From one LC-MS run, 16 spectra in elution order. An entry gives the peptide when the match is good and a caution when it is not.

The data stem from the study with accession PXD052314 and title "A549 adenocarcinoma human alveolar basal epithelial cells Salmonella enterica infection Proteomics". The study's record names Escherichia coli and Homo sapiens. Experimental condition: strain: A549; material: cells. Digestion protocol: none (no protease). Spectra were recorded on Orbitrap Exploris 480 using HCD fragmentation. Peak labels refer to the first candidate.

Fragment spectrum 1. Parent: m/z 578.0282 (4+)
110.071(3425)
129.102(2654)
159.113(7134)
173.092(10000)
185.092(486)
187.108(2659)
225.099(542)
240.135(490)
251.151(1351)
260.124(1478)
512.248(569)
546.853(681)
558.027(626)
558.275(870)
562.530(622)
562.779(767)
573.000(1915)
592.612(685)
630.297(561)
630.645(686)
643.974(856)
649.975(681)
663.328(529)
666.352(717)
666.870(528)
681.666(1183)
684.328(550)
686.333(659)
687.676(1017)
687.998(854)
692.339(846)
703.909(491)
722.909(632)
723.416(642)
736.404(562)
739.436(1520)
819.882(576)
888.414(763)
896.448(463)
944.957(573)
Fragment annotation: -
Assignment: no confident match
Precursor neutral mass: 2308.084 Da

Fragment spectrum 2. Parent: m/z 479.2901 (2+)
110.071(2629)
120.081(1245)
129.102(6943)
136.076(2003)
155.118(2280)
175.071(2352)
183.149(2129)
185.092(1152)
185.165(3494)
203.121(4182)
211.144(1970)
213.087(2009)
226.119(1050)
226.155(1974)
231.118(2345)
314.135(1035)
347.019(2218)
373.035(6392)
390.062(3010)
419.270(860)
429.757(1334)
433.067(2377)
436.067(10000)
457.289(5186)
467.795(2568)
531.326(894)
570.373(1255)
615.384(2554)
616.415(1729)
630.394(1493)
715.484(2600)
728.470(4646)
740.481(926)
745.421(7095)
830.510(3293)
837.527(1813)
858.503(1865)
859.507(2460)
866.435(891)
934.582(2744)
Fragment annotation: y4 at 531.326; y5 at 630.394; y6 at 745.421; y7 at 858.503; y7²⁺ at 429.757; a2 at 185.165
Assignment: VLDVVRKE (prob. 90%)
Elemental formula: C42H76N12O13; Matched intensity: 15%; Precursor neutral mass: 956.566 Da; Order not shown by the fragments: V5-E8
Probable co-eluting peptide: DSGNKPPGLLPRKG (3+), giving y4 at 457.289; y5 at 570.373; y7 at 740.481; y8 at 837.527; b9 at 866.435; y9 at 934.582

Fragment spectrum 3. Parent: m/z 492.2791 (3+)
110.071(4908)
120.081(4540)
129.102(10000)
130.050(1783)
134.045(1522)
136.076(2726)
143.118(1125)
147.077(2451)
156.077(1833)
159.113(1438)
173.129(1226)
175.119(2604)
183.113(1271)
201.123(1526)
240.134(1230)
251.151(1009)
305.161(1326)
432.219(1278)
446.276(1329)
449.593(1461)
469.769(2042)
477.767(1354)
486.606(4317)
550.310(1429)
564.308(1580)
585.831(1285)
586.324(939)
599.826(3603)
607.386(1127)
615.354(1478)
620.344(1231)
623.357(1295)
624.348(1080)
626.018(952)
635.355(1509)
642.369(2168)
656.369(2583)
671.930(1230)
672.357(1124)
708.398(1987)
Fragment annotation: -
Assignment: not identified
Precursor neutral mass: 1473.815 Da

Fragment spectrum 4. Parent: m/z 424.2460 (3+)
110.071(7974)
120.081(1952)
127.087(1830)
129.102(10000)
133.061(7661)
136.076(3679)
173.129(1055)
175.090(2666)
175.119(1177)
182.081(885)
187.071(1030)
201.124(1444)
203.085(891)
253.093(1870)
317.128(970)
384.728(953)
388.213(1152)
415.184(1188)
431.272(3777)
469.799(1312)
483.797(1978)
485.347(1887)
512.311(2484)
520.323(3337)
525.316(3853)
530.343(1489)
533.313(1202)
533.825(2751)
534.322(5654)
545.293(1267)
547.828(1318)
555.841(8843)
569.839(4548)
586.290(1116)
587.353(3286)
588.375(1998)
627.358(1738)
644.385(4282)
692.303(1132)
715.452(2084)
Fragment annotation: y1 at 133.061; b7²⁺ at 384.728; b9²⁺ at 483.797; b10²⁺ at 534.322; b11²⁺ at 569.839; y2-NH3 at 187.071; y10-NH3²⁺ at 533.313; b10-H2O²⁺ at 525.316
Assignment: STGRLPRVVTAN (prob. 90%)
Elemental formula: C53H95N19O17; Matched intensity: 24%; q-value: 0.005; Source protein: Proteasome subunit beta type-7 (PSMB7, Q99436); Precursor neutral mass: 1269.716 Da; Order not shown by the fragments: S1-R7

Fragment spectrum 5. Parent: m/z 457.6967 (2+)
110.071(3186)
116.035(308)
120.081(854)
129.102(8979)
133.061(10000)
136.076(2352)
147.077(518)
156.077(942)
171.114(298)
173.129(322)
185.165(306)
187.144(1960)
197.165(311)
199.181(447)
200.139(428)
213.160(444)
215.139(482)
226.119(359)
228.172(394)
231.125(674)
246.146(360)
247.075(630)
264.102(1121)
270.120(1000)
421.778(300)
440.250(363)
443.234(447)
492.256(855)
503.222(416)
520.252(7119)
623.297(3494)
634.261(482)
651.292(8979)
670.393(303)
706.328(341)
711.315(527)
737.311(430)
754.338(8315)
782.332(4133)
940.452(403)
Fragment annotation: -
Assignment: unassigned
Precursor neutral mass: 913.379 Da

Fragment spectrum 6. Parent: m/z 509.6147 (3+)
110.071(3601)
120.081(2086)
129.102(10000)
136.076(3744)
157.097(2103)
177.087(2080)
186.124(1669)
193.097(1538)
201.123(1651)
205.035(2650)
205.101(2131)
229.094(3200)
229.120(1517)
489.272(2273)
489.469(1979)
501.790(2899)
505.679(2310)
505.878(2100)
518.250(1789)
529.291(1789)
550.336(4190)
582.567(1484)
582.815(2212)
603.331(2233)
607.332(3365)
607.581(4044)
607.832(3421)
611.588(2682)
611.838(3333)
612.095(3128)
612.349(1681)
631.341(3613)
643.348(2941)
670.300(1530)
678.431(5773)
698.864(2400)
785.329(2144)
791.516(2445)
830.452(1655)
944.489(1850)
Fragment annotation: y8 at 830.452; y9 at 944.489; y10²⁺ at 529.291; y12²⁺ at 643.348; y13-NH3²⁺ at 698.864
Assignment: IQDILNGGPSKRQT (prob. 90%)
Elemental formula: C64H111N21O22; Matched intensity: 10%; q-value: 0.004; Source protein: Uridine-cytidine kinase 2 (UCK2, Q9BZX2); Precursor neutral mass: 1525.822 Da; Order not shown by the fragments: I1-Q2, D3-I4, G7-T14

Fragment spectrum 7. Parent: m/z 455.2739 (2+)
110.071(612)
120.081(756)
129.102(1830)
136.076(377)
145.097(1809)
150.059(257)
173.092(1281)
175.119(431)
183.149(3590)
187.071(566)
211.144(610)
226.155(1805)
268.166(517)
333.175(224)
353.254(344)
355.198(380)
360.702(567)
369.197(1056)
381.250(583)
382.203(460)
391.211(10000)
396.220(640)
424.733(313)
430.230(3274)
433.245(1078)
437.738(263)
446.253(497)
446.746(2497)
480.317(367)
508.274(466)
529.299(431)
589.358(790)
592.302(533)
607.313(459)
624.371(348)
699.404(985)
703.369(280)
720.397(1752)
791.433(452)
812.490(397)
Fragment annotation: y3 at 333.175; y4 at 430.230; y5 at 529.299; y7 at 699.404; y8 at 812.490; b2 at 211.144; b3 at 268.166; b4 at 381.250; b5 at 480.317; y2-H2O at 187.071; y6-H2O at 624.371; a2 at 183.149; a4 at 353.254; int. PKE at 355.198
Assignment: PIGLVPKEG (prob. 95%)
Elemental formula: C42H72N10O12; Matched intensity: 29%; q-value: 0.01; Source protein: Phosphoenolpyruvate carboxykinase [GTP], mitochondrial (PCK2, Q16822); Precursor neutral mass: 908.533 Da; Order not shown by the fragments: K7-G9

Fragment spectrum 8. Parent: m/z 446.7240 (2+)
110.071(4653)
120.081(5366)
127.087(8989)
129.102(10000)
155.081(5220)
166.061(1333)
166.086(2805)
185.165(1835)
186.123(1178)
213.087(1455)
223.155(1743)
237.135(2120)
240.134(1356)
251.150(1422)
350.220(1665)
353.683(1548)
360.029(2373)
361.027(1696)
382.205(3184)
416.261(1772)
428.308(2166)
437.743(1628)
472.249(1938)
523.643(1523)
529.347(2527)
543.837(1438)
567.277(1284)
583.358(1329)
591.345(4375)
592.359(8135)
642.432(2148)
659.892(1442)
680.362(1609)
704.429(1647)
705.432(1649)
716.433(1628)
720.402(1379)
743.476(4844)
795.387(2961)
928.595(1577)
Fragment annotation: y1 at 166.086; y5 at 567.277; y6 at 680.362; y7 at 795.387; b2 at 213.087; Imm-F at 120.081
Assignment: PDLKTDGF (prob. 85%)
Elemental formula: C40H61N9O14; Matched intensity: 14%; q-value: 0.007; Source protein: Calpain small subunit 1 (CAPNS1, P04632); Precursor neutral mass: 891.433 Da; Order not shown by the fragments: K4-G7
Probable co-eluting peptide: IVHIIEKDKITTRTL (4+), giving b3 at 350.220; y5 at 591.345; y6 at 704.429; b6 at 705.432

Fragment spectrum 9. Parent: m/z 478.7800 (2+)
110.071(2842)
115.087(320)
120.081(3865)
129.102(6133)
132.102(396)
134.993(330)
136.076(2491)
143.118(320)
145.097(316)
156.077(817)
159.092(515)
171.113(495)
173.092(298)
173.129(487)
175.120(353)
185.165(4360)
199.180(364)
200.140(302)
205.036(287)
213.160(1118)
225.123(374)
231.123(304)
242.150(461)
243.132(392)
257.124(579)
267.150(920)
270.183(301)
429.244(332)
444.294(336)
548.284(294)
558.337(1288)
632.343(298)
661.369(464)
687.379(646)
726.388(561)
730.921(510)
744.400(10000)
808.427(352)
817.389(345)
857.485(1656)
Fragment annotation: y1 at 132.102; y4 at 444.294; y5 at 558.337; y6 at 687.379; y7 at 744.400; y8 at 857.485; y8²⁺ at 429.244; b2 at 213.160; b3 at 270.183; b7 at 726.388; b8-NH3 at 808.427; a2 at 185.165; int. LG-CO at 143.118; int. LG at 171.113
Assignment: VLGENGRVL (prob. 99%)
Elemental formula: C41H73N13O13; Matched intensity: 47%; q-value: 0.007; Source protein: RNA-binding protein Raly (RALY, Q9UKM9); Precursor neutral mass: 955.545 Da; Order not shown by the fragments: G6-R7

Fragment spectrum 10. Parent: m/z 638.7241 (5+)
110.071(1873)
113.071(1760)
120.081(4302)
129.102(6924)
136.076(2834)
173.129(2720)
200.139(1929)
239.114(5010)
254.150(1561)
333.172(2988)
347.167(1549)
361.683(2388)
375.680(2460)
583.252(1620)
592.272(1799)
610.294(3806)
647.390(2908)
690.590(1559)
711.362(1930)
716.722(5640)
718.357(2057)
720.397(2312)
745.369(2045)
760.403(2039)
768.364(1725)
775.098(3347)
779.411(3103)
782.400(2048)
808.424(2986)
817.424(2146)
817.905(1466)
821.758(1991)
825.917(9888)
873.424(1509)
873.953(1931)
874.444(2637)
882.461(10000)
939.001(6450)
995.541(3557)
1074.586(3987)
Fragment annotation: -
Assignment: no confident match
Precursor neutral mass: 3188.584 Da

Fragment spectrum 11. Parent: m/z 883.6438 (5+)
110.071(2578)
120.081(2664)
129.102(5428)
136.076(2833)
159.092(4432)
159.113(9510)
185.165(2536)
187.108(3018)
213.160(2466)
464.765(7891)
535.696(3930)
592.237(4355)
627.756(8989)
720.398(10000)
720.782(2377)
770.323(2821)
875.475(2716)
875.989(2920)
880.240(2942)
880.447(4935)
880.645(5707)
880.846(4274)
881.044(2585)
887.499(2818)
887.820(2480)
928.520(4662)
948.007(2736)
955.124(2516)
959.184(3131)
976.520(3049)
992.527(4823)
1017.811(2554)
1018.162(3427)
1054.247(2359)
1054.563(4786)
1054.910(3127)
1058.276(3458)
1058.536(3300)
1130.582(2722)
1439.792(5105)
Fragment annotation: -
Assignment: no confident match
Precursor neutral mass: 4413.183 Da

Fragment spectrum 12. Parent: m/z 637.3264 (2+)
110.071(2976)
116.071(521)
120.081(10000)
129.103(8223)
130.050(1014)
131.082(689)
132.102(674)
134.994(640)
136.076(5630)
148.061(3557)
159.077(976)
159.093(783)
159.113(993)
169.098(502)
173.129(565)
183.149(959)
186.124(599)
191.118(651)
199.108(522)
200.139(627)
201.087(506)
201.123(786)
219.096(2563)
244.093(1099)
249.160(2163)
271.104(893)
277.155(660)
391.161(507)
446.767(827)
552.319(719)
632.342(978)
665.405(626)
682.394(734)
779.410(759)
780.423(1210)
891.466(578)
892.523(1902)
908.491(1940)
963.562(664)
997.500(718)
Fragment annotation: y1 at 148.061; y2 at 219.096; y8 at 997.500; b2 at 277.155; b4 at 552.319; b5 at 665.405; b6 at 780.423; b7 at 908.491; y1-H2O at 130.050; y2-H2O at 201.087; b7-NH3 at 891.466; a2 at 249.160; int. DQ at 244.093; int. DQF at 391.161; Imm-F at 120.081; Imm-Y at 136.076
Assignment: YLKFLDQFAE (prob. 98%)
Elemental formula: C62H88N12O17; Matched intensity: 54%; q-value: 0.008; Source protein: Esterase OVCA2 (OVCA2, Q8WZ82); Precursor neutral mass: 1272.638 Da; Order not shown by the fragments: Y1-L2, K3-F4

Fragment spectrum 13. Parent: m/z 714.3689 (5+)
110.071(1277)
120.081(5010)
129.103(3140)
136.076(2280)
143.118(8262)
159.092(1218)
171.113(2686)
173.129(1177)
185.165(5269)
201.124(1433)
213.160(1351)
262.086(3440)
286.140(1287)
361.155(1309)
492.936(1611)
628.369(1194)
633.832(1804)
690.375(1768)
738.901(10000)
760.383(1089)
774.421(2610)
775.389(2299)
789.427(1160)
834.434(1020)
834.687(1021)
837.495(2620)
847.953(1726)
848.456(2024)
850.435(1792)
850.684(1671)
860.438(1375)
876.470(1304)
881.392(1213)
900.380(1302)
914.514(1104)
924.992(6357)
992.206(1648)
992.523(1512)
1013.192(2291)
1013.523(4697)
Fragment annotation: -
Assignment: no confident match
Precursor neutral mass: 3566.808 Da

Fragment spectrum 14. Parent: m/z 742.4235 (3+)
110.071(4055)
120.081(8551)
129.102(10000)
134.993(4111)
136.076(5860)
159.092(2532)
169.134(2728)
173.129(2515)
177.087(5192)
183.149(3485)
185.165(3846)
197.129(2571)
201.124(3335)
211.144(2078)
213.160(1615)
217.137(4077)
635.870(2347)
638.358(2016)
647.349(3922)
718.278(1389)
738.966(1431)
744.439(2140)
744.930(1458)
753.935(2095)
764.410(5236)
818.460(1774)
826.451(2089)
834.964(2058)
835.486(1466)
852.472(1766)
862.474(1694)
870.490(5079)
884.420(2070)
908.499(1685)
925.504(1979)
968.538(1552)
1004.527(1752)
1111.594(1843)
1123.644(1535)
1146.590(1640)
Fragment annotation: y2 at 177.087; b2 at 213.160; b9 at 1123.644; b14²⁺ at 834.964; b15²⁺ at 870.490; b17²⁺ at 968.538; b13-H2O²⁺ at 744.439; b13-NH3²⁺ at 744.930; b14-NH3²⁺ at 826.451; a2 at 185.165; Imm-H at 110.071; Imm-F at 120.081; Imm-Y at 136.076
Assignment: LVPYPRIHFPLATYAPVISA (prob. 90%)
Elemental formula: C109H165N25O25; Matched intensity: 38%; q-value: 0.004; Precursor neutral mass: 2224.249 Da; Order not shown by the fragments: L1-V2, P3-F9, P10-Y14, P16-V17, S19-A20

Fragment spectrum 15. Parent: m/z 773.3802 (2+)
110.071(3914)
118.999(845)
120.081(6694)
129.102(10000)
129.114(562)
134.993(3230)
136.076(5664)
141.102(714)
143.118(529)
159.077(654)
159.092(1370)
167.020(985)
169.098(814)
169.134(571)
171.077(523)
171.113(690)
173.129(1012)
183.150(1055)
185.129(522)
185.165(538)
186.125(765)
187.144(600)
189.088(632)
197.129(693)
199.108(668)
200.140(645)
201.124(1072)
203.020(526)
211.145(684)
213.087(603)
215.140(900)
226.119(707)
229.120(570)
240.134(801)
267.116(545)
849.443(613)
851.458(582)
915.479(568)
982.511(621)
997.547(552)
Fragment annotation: -
Assignment: no reliable match
Precursor neutral mass: 1544.746 Da

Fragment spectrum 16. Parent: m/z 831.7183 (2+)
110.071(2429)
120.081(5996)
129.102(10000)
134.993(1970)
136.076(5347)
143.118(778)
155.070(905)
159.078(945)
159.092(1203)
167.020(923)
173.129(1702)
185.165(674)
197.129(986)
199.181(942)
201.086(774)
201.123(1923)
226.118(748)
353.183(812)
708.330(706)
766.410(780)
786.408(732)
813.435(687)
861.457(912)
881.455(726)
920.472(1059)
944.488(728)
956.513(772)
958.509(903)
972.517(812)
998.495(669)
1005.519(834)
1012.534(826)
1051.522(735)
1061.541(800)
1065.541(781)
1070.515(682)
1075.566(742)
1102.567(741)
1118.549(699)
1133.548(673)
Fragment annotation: -
Assignment: no reliable match
Precursor neutral mass: 1661.422 Da